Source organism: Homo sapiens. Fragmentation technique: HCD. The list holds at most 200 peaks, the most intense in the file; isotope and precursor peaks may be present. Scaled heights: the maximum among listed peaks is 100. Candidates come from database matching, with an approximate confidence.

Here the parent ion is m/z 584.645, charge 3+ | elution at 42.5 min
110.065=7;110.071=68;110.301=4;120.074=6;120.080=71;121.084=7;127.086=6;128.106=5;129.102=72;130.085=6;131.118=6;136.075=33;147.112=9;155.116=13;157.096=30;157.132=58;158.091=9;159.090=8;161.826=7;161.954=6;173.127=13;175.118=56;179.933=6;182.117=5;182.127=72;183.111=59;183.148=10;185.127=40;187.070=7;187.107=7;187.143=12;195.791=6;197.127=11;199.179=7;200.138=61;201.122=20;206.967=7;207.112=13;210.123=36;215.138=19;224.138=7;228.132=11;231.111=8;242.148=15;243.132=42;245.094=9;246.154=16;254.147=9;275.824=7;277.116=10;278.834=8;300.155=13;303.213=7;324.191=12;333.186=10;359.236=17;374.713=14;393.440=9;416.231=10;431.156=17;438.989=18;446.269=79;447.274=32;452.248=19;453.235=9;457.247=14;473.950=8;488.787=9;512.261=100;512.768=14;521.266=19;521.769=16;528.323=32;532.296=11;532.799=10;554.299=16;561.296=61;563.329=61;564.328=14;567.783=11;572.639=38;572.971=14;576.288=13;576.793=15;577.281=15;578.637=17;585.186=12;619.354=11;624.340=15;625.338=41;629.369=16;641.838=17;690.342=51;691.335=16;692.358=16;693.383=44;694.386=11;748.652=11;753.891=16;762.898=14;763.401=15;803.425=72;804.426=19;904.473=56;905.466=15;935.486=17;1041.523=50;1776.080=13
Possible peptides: {"QVLELQHTLEDLSAR": "99%"}
Mods: none | Chemical formula: C75H126N22O26 | Intensity explained: 51% | Backbone bonds with an ion: 11 of 14 | From protein: Short coiled-coil protein (SCOC, Q9UIL1) | Protein positions: 103-117 | Species: Homo sapiens | Measured neutral mass: 1750.913 Da
Labelled peaks:
110.071	Imm-H
158.091	y(1)-NH3+
173.127	int. LS-CO
175.118	y(1)+
183.111	int. LS-H2O
187.143	int. TL-CO
197.127	int. TL-H2O
200.138	a(2)+
201.122	int. LS
210.123	b(2)-H2O+
215.138	int. TL
228.132	b(2)+
242.148	int. LQ
243.132	int. LE
246.154	y(2)+
324.191	b(3)-NH3+
333.186	y(3)+
446.269	y(4)+
447.274	y(4)+ isotope
452.248	b(4)-H2O+
453.235	b(4)-NH3+
512.261	y(9)-H2O++
521.266	y(9)++
521.769	y(9)++ isotope
561.296	y(5)+
576.288	y(10)-H2O++
576.793	y(10)-NH3++
578.637	prec-H2O+++
641.838	y(11)++
690.342	y(6)+
693.383	b(6)-H2O+
694.386	b(6)-H2O+ isotope
753.891	b(13)++
762.898	y(13)++
763.401	y(13)++ isotope
803.425	y(7)+
804.426	y(7)+ isotope
904.473	y(8)+
1041.523	y(9)+